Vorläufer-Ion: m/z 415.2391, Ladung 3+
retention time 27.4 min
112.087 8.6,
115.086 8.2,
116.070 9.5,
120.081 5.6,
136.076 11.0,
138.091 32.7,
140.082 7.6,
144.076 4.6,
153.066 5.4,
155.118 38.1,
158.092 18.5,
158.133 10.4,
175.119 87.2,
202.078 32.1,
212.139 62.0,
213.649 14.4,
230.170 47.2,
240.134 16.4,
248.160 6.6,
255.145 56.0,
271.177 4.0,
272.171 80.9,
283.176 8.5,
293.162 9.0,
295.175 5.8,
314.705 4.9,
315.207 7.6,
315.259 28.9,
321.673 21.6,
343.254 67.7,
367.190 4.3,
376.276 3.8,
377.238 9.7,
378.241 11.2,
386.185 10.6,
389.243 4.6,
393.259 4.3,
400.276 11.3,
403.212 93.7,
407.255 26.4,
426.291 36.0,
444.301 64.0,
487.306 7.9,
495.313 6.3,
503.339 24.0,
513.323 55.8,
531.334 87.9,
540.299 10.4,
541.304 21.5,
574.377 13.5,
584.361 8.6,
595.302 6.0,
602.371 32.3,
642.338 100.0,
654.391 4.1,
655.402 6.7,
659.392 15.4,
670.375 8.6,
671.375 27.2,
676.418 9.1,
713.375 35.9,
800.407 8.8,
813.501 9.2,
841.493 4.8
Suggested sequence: [TMT6plex]-ITSAGS[Dehydrated]IMPR
Confidence: very likely
Other candidates: none close
Modifications: a TMT 6/10/11-plex tag on the N-terminus and dehydration on S6 | Formula: C51[13C]4H95N14[15N]O15S | Monoisotopic mass: 1242.6957 Da | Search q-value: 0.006 | Precursor neutral mass: 1242.695 Da | Stretches of unproven order: S6-I7
Interpreted peaks: 642.338 -> y6, 403.212 -> y3, 531.334 -> b3, 175.119 -> y1, 272.171 -> y2, 343.254 -> b1, 444.301 -> b2, 255.145 -> y2-NH3, 513.323 -> b3-H2O, 230.170 -> intact tag, 426.291 -> b2-H2O, 713.375 -> y7, 602.371 -> b4, 315.259 -> a1, 503.339 -> a3, 321.673 -> y6++, 158.092 -> y1-NH3, 240.134 -> int. GS[Dehydrated]I, 659.392 -> b5, 574.377 -> a4, 386.185 -> y3-NH3, 813.501 -> a7, 293.162 -> y5++, 800.407 -> y8, 584.361 -> b4-H2O, 112.087 -> R-NH3 immonium, 841.493 -> b7

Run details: Sample species: Chryseobacterium sp. P567. Cells lysed in 8 M urea/1% SDS with sonication, BCA quantified, reduced, alkylated, digested; peptides TMT-labelled, pooled, fractionated by high-pH C18 UPLC; fractions analysed on Orbitrap Exploris 480. Proteolysis: trypsin. Instrument: Orbitrap Exploris 480 (fragmentation by HCD).